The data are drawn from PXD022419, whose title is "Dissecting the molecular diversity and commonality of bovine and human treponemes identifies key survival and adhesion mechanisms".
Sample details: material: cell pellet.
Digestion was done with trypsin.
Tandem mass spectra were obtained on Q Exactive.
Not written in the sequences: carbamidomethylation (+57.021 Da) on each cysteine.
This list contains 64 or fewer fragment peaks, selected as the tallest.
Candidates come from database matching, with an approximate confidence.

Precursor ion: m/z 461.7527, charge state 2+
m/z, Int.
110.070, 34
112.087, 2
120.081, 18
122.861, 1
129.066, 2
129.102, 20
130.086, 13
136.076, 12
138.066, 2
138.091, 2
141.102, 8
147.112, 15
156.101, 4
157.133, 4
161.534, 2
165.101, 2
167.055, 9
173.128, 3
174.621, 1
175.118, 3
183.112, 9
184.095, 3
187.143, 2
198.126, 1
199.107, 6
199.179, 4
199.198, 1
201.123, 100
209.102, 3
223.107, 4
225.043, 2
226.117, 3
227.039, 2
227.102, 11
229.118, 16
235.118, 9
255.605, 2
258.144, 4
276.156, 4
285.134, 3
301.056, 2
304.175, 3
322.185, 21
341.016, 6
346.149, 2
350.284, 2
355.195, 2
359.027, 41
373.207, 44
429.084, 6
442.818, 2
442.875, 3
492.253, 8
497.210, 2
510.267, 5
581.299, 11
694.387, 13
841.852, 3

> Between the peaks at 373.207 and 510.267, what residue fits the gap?
For a gap of 137.060, the match is histidine (H), with residue mass 137.059.

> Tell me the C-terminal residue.
K, that is, lysine.

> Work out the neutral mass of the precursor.
The expression (m/z − 1.00728) × 2 evaluates to 921.491 Da.

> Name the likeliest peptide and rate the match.
#1 DLLAHPEK, 99%

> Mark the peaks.
y1 147.112, y2 276.156, y3 373.207, y4 510.267, y5 581.299, y6 694.387, b2 229.118, y1-H2O 129.102, y1-NH3 130.086, y2-H2O 258.144, y3-H2O 355.195, y4-H2O 492.253, a2 201.123, internal PE-CO 199.107, internal AH 209.102, internal PE 227.102, internal HP 235.118, internal LAH 322.185, imm. H 110.070

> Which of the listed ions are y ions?
y1, y2, y3, y4, y5 and y6.

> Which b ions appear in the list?
b2.

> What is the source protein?
DNA gyrase subunit A (gyrA, A0AA87NPH2, Treponema medium), residues 460 to 467; number of other genes with the same peptide: 1.